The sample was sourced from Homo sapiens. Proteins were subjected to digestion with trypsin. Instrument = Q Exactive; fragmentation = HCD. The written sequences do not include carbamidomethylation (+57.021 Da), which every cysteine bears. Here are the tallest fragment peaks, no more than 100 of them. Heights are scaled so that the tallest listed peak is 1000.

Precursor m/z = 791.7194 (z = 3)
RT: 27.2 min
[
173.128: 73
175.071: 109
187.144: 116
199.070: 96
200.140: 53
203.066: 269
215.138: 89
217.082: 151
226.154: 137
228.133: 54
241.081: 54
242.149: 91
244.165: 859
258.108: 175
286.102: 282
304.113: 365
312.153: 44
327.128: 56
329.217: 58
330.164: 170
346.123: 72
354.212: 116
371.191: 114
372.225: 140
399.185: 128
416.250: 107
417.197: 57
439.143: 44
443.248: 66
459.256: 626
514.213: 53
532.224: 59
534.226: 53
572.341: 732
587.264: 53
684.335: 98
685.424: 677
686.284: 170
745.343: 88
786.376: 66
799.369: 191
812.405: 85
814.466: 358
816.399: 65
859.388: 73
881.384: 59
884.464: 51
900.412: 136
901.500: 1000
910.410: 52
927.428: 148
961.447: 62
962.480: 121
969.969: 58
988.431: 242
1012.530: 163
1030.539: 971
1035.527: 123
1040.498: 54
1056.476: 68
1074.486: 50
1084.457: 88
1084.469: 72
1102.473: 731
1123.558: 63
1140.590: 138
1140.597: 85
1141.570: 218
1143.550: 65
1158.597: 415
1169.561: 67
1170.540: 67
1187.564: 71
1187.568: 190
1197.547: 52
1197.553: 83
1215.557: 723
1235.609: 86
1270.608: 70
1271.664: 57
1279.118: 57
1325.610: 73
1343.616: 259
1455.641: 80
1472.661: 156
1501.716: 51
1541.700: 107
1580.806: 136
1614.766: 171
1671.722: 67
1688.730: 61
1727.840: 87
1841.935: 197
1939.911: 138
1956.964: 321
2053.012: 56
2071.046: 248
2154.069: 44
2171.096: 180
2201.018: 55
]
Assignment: SDTLDGRNENLQESEILSQPK
Probability correct: 99%
Also possible: none in contention
Chemical formula: C97H161N29O40
Monoisotopic mass: 2372.1456 Da
Bond coverage: 18 of 20
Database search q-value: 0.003
Protein: Partner and localizer of BRCA2 (PALB2, Q86YC2)
Position in protein: 359-379
Cleavage: one end was not made by the enzyme
Peak assignments: 175.071 = a2+ | 187.144 = int(TL-CO) | 199.070 = int(DT-H2O) | 200.140 = int(NL-CO) | 203.066 = b2+ | 215.138 = int(TL) | 217.082 = int(DT) | 226.154 = y2-H2O+ | 228.133 = int(NL) | 242.149 = int(LQ) | 244.165 = y2+ | 258.108 = int(QE) | 286.102 = b3-H2O+ | 304.113 = b3+ | 312.153 = int(DTL-H2O) | 330.164 = int(DTL) | 346.123 = int(ESE) | 354.212 = y3-H2O+ | 371.191 = int(LQE) | 372.225 = y3+ | 399.185 = b4-H2O+ | 417.197 = b4+ | 443.248 = int(SEIL) | 459.256 = y4+ | 514.213 = b5-H2O+ | 532.224 = b5+ | 572.341 = y5+ | 685.424 = y6+ | 745.343 = b7+ | 814.466 = y7+ | 859.388 = b8+ | 884.464 = y8-NH3+ | 901.500 = y8+ | 969.969 = y17-H2O++ | 988.431 = b9+ | 1012.530 = y9-H2O+ | 1030.539 = y9+ | 1035.527 = y18++ | 1074.486 = a10+ | 1084.469 = b10-H2O+ | 1102.473 = b10+ | 1140.590 = y10-H2O+ | 1141.570 = y10-NH3+ | 1143.550 = y20++ | 1158.597 = y10+ | 1187.564 = a11+ | 1197.547 = b11-H2O+ | 1215.557 = b11+ | 1325.610 = b12-H2O+ | 1343.616 = b12+ | 1455.641 = b13-NH3+ | 1472.661 = b13+ | 1671.722 = b15-NH3+ | 1688.730 = b15+ | 1841.935 = y16+ | 1939.911 = y17-NH3+ | 1956.964 = y17+ | 2053.012 = y18-NH3+ | 2154.069 = y19-NH3+ | 2171.096 = y19+